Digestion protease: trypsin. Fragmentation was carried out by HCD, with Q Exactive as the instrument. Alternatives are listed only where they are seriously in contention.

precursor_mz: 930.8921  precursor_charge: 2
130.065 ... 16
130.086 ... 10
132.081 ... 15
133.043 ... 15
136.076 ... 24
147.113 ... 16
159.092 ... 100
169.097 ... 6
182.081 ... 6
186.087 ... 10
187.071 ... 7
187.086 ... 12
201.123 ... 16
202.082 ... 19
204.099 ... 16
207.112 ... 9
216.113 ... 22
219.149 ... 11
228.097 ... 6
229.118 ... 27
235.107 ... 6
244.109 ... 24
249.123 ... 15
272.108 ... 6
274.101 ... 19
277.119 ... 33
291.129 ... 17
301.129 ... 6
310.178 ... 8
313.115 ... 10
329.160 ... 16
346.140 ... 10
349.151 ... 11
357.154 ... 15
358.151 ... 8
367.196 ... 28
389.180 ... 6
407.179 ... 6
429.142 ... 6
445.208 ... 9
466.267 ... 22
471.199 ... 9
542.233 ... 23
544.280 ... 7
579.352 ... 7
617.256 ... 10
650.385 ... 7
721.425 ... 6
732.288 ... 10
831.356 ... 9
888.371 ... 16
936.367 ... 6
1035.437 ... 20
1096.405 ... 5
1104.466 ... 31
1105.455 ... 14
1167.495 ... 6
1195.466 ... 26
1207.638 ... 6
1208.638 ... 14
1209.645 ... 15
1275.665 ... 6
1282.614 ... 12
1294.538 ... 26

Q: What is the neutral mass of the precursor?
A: Take the m/z, subtract 1.00728, multiply what remains by 2, and you get 1859.770 Da.

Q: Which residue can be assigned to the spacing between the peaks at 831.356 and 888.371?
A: A gap of 57.015 fits glycine (G), residue mass 57.021.

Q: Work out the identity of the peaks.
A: 133.043 is imm(C(cam)), 186.087 is y2-H2O, 187.071 is y2-NH3, 204.099 is y2, 274.101 is y3-NH3, 291.129 is y3, 544.280 is b5, 831.356 is b8, 888.371 is b9, 1035.437 is b10, 1195.466 is b11, 1294.538 is b12

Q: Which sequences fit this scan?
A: VPAFEGDDGFC(cam)VFESNA (confidence 0.99)

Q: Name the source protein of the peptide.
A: Elongation factor 1-gamma (Eef1g, Q9D8N0), residues 58 to 74.